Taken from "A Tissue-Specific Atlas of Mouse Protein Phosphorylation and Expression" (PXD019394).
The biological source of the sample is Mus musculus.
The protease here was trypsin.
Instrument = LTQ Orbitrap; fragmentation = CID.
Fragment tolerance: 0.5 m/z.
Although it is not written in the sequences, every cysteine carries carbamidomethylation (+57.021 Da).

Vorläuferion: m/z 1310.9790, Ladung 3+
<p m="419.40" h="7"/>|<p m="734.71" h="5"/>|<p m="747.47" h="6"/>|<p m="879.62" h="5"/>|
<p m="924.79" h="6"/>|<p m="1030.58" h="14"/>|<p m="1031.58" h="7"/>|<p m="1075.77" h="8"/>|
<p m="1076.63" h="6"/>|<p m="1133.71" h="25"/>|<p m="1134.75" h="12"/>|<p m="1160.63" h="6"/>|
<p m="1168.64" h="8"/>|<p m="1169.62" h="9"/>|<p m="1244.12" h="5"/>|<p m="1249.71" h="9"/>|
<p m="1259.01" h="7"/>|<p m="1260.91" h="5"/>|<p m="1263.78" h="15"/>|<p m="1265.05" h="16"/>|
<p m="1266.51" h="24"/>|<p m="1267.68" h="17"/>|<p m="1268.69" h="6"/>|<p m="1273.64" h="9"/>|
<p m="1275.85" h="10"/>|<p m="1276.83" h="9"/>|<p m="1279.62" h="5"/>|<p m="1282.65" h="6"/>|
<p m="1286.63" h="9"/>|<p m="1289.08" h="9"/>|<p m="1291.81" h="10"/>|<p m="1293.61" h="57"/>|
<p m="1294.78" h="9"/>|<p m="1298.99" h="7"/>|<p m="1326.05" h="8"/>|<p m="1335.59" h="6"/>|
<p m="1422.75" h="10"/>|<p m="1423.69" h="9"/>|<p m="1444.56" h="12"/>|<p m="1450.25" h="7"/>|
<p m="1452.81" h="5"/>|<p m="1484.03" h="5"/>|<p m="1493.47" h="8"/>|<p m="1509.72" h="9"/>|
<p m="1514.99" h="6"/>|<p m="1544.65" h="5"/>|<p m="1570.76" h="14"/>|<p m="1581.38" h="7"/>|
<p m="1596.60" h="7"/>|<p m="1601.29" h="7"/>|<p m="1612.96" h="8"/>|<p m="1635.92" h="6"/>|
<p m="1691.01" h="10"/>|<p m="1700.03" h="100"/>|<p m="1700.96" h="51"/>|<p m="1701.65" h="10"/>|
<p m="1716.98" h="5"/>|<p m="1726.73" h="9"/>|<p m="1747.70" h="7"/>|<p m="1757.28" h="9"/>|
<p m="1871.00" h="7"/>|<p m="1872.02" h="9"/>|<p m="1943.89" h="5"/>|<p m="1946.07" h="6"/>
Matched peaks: y9 = 1168.64, y17++ = 1030.58, y29++ = 1700.03, y29+++ = 1133.71, b4 = 419.40, b12 = 1263.78, b16++ = 879.62, b17 +L = 1871.00, y16-NH3 = 1946.07, y29-H2O++ = 1691.01, b23-H2O++ = 1259.01, y10-H2O or y32+++ = 1249.71, b17 isotope = 1872.02
Peptide matches:
1. ALYAIPGLDYVSHEDILPYTSTDQVPIQHELFER picked at isotope +1 | outside chance, 25%
2. none of these | favoured, 75%
Neutral mass: 3929.915 Da (M+1 peak)